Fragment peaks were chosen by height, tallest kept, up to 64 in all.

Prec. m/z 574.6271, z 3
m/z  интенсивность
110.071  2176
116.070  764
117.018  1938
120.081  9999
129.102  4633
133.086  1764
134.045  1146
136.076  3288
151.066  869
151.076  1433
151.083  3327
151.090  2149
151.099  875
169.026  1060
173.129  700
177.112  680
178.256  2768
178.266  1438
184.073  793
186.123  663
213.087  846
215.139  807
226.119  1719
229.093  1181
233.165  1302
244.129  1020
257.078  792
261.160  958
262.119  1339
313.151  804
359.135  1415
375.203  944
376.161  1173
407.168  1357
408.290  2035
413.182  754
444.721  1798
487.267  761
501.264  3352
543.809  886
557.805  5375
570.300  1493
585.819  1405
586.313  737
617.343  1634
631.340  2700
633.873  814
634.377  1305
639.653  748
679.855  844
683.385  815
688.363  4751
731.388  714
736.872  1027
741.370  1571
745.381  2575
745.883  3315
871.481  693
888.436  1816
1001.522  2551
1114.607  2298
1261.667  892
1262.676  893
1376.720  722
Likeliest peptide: DKVNFHFILFNNVD
Match confidence: 0.99
Other possibilities: none close
PTMs: none
Error: +1.3 ppm
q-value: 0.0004
Measured neutral mass: 1720.859 Da
Order not shown by the fragments: D1-K2, V3-H6
Matched peaks: 110.07 (Imm-H), 120.08 (Imm-F), 134.05 (y(1)), 226.12 (b(2)-H2O), 229.09 (internal-NN), 233.17 (internal-FI-CO), 244.13 (b(2)), 261.16 (internal-FI), 262.12 (internal-NF), 375.20 (internal-LFN), 376.16 (internal-FNN), 444.72 (b(7)²⁺), 501.26 (b(8)²⁺), 557.81 (b(9)²⁺), 631.34 (b(10)²⁺), 679.86 (b(11)-NH3²⁺), 688.36 (b(11)²⁺), 736.87 (b(12)-NH3²⁺), 741.37 (b(6)), 745.38 (b(12)²⁺), 745.88 (b(12)²⁺+i), 888.44 (b(7)), 1001.52 (b(8)), 1114.61 (b(9)), 1261.67 (b(10)), 1262.68 (b(10)+i)

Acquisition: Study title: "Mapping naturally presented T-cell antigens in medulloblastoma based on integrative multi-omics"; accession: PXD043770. Sample origin: Homo sapiens. Measurement was carried out with no protease digestion. Tandem mass spectra were obtained on Orbitrap Fusion Lumos by means of HCD fragmentation.